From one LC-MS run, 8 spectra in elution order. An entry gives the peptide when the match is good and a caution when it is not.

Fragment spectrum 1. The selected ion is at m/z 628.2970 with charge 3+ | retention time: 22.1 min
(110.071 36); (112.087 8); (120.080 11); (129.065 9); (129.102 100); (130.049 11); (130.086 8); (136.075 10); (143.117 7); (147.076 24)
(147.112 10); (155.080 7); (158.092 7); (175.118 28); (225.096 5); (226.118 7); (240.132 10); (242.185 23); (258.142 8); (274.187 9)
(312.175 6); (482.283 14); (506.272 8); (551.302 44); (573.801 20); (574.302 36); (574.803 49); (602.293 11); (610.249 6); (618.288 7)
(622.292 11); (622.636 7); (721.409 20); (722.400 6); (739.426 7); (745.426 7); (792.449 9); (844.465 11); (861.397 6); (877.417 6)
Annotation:
- 175.118: y1 +R
- 312.175: y2 +H
- 482.283: y4 +GL
- 551.302: y5 +S[Dehydrated]
- 721.409: y7 +GL
- 792.449: y8 +A
- 877.417: y18^2
- 610.249: b13^2
- 158.092: y1-17
- 622.292: parent-18^3
- 622.636: parent-17^3
- 240.132: int(GLS[Dehydrated])
- 110.071: H immonium
- 112.087: R-17 immonium
Proposed peptide: EAEKSEDSSGAAGLS[Dehydrated]GLHR (tentative)

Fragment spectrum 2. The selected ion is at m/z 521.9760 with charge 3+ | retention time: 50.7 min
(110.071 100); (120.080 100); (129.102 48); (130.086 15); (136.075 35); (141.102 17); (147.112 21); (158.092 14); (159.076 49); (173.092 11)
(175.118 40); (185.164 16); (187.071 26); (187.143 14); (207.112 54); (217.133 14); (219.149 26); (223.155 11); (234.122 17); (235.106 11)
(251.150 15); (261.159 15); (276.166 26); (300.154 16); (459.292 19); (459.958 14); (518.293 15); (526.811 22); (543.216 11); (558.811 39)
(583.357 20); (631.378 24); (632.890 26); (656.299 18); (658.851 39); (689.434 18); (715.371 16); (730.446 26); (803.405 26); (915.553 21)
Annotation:
- 175.118: y1 +R
- 276.166: y2 +T
- 518.293: y4 +LE
- 631.378: y5 +L
- 730.446: y6 +V
- 915.553: y7 +K[Carbamidomethyl]
- 526.811: y8^2 +H
- 583.357: y9^2 +L
- 632.890: y10^2 +V
- 689.434: y11^2 +L
- 459.958: y11^3
- 187.071: b2 +DA
- 300.154: b3 +L
- 158.092: y1-17
- 159.076: a2
- 223.155: int(LH-28)
- 251.150: int(LH)
- 110.071: H immonium
Proposed peptide: DALVLHK[Carbamidomethyl]VLLETR (fair) / DALVLH[Carbamidomethyl]KVLLETR (speculative)

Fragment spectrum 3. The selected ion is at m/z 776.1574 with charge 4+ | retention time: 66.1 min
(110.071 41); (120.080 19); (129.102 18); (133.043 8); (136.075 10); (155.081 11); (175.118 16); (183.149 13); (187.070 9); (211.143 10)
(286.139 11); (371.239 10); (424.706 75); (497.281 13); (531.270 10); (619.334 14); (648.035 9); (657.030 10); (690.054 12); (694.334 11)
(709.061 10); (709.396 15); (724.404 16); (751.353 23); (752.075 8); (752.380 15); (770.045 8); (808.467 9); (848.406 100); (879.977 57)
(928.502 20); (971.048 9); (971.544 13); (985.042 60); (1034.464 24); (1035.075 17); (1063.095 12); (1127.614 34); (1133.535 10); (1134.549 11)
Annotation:
- 175.118: y1 +R
- 371.239: y3 +PV
- 531.270: y4 +C[Carbamidomethyl]
- 694.334: y5 +Y
- 751.353: y6 +G
- 848.406: y7 +P
- 424.706: y7^2
- 1034.464: y9 +GE
- 1133.535: y10 +V
- 497.281: b4
- 724.404: b13^2
- 879.977: b16^2 +PVD
- 928.502: b17^2 +P
- 619.334: b17^3
- 985.042: b18^2 +I
- 657.030: b18^3
- 690.054: b19^3 +V
- 1063.095: b20^2 +G
- 709.061: b20^3
- 1127.614: b21^2 +E
- 752.075: b21^3
- 155.081: int(PG)
- 183.149: int(PI-28)
- 187.070: int(GE)
- 211.143: int(PI)
- 286.139: int(VGE)
- 110.071: H immonium
- 133.043: C(cam) immonium
- 136.075: Y immonium
- 709.396: b20^3 M+1
Proposed peptide: RKPDGTTTLGLLH[Carbamidomethyl]PVDPIVGEPGYC[Carbamidomethyl]PVR (speculative) / RK[Carbamidomethyl]PDGTTTLGLLHPVDPIVGEPGYC[Carbamidomethyl]PVR (speculative)

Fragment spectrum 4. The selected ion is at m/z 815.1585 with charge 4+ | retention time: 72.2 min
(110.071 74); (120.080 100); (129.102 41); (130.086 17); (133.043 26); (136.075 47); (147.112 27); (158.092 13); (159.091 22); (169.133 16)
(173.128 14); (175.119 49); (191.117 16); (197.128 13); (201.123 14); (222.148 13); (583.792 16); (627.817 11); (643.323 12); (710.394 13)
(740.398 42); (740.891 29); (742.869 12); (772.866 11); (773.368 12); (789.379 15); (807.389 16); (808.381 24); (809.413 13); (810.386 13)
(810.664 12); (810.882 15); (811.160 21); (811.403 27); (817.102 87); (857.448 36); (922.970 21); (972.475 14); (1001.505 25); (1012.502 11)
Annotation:
- 175.119: y1 +R
- 740.398: y14^2
- 857.448: y16^2 +SF
- 922.970: y17^2 +M
- 1012.502: b10
- 158.092: y1-17
- 810.664: parent-18^4
- 110.071: H immonium
- 120.080: F immonium
Proposed peptide: TPVANQSSNLTATQMSFPVQ[Deamidated]GVHTVAQTVSR (speculative) / TPVANQSSNLTATQMSFPVQGVHTVAQ[Deamidated]TVSR (speculative)

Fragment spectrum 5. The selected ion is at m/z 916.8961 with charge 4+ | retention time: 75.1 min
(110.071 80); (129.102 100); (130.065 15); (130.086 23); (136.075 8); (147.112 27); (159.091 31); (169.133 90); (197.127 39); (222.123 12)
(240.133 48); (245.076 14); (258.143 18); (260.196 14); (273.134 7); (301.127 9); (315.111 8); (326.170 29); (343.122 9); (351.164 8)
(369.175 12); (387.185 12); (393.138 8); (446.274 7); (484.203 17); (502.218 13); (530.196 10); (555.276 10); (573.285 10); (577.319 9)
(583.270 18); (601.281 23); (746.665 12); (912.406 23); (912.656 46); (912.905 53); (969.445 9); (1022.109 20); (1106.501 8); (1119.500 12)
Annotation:
- 147.112: y1 +K
- 260.196: y2 +L
- 446.274: y3 +W
- 577.319: y4 +M
- 969.445: y7 +YND
- 1106.501: y8 +H
- 1119.500: y17^2
- 746.665: y17^3
- 1022.109: y25^3
- 258.143: b2 +EK
- 387.185: b3 +E
- 601.281: b5 +DV
- 129.102: y1-18
- 130.086: y1-17
- 240.133: b2-18
- 369.175: b3-18
- 484.203: b4-18
- 583.270: b5-18
- 573.285: a5
- 169.133: int(VP-28)
- 197.127: int(VP)
- 245.076: int(ED)
- 273.134: int(HY-28)
- 301.127: int(HY)
- 315.111: int(PGC[Carbamidomethyl])
- 326.170: int(PVE)
- 393.138: int(YND)
- 530.196: int(HYND)
- 110.071: H immonium
- 136.075: Y immonium
- 159.091: W immonium
Proposed peptide: EKEDVPVEMSN[Ammonia-loss]GEPGC[Carbamidomethyl]HYFEQLHYNDMWLK (speculative)

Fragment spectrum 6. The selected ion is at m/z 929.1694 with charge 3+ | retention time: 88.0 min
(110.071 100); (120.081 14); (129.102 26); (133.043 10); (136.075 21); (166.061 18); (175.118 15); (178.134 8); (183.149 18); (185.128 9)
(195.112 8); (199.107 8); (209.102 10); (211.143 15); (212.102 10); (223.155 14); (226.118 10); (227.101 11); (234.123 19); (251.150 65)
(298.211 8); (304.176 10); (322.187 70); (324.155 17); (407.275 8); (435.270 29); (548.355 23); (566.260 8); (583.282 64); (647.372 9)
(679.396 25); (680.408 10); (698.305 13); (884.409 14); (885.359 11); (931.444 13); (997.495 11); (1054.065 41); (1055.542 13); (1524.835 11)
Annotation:
- 583.282: y5
- 698.305: y6 +D
- 884.409: y8 +SV
- 997.495: y9 +I
- 1054.065: y19^2
- 251.150: b2 +LH
- 322.187: b3 +A
- 435.270: b4 +L
- 548.355: b5 +L
- 679.396: b6 +M
- 129.102: y1-18
- 566.260: y5-17
- 304.176: b3-18
- 223.155: a2
- 407.275: a4
- 183.149: int(PI-28)
- 185.128: int(AL)
- 195.112: int(PP)
- 199.107: int(PE-28)
- 209.102: int(HA)
- 211.143: int(PI)
- 212.102: int(PN)
- 227.101: int(PE)
- 298.211: int(ALL)
- 324.155: int(PPE)
- 647.372: int(PPEPII)
- 110.071: H immonium
Proposed peptide: LHALLMPPEPIIINHVISVDPND[Dehydrated]QK (speculative)

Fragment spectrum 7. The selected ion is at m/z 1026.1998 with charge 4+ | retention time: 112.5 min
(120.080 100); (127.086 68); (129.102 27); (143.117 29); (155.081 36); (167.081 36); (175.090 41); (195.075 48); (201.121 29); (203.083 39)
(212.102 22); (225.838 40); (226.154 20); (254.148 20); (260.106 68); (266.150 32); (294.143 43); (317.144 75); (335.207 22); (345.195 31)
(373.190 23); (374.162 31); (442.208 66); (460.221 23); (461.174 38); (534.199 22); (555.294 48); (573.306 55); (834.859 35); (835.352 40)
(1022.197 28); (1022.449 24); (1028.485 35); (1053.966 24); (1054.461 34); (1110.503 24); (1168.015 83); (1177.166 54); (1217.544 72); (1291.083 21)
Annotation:
- 317.144: y4
- 374.162: y5 +G
- 534.199: y6 +C[Carbamidomethyl]
- 1053.966: y20^2
- 1110.503: y21^2 +L
- 1168.015: y22^2 +D
- 1217.544: y23^2 +V
- 1291.083: y24^2 +F
- 1177.166: y32^3
- 203.083: b2 +AM
- 260.106: b3 +G
- 373.190: b4 +I
- 460.221: b5 +S
- 573.306: b6 +I
- 442.208: b5-18
- 555.294: b6-18
- 175.090: a2
- 345.195: a4
- 127.086: int(GP-28)
- 155.081: int(GP)
- 201.121: int(IS)
- 212.102: int(GPG)
- 226.154: int(PK)
- 120.080: F immonium
- 1054.461: y20^2 M+1
Proposed peptide: AMGISIPS[Phospho]PVMENNFVDLTEDTEEPKKTDVAEC[Carbamidomethyl]GPGGS (fair)

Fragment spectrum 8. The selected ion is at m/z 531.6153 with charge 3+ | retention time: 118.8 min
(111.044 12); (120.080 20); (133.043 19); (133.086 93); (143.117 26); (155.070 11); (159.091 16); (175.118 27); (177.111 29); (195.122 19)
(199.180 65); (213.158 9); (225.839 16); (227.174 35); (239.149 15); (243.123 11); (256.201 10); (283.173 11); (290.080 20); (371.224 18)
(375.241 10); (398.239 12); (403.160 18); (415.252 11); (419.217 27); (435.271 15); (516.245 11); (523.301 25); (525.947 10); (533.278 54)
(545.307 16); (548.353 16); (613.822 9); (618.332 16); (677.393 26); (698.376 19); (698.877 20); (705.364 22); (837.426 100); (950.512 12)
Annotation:
- 175.118: y1 +R
- 618.332: y5
- 705.364: y6 +S
- 398.239: b3 +[Carbamidomethyl]-ILN
- 545.307: b4 +F
- 143.117: a1
- 256.201: a2
- 525.947: parent-17^3
- 120.080: F immonium
- 159.091: W immonium
Proposed peptide: [Carbamidomethyl]-ILNFLTESGWISR (tentative)

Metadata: The sample was taken from Homo sapiens. Experimental condition: strain: Expi293F; material: purified recombinant PBAF complex bound to acetylated nucleosome; treatment: DSS cross-linking with ADP-BeF3. Protease: trypsin. Note that the data were acquired on Q Exactive with HCD fragmentation.